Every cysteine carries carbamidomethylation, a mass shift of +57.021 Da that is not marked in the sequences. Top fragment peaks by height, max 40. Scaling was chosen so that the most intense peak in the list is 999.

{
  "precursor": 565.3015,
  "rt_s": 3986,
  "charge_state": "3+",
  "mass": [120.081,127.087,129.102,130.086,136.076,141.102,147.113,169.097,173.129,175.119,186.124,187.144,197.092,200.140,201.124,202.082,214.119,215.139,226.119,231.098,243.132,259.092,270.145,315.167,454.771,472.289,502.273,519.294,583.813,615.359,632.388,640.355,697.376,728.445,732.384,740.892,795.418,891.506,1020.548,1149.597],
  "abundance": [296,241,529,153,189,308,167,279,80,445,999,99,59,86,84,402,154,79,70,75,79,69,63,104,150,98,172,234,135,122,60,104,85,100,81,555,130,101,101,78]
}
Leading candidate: NVSNLEEYLISTRR - 99%
Error: +1.9 ppm; Neutral mass: 1692.883 Da; Order not fixed by the main ion series: N1-V2, Y8-L9, I10-R13
Fragment annotation:
m/z 175.12: y1
m/z 632.39: y5
m/z 454.77: y7^2
m/z 583.81: y9^2
m/z 640.36: y10^2
m/z 697.38: y11^2
m/z 740.89: y12^2
m/z 214.12: b2
m/z 502.27: y4-NH3
m/z 615.36: y5-NH3
m/z 728.45: y6-NH3
m/z 891.51: y7-NH3
m/z 1020.55: y8-NH3
m/z 1149.60: y9-NH3
m/z 732.38: y12-NH3^2
m/z 197.09: b2-NH3
m/z 186.12: a2
m/z 173.13: internal IS-CO
m/z 201.12: internal IS
m/z 202.08: internal SN
m/z 215.14: internal LE-CO
m/z 231.10: internal EE-CO
m/z 243.13: internal LE
m/z 259.09: internal EE
m/z 315.17: internal SNL
m/z 136.08: imm Y

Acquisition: This sample is of Treponema denticola ATCC 35405 origin. Protease: trypsin. Tandem mass spectra were obtained on Q Exactive by means of HCD fragmentation.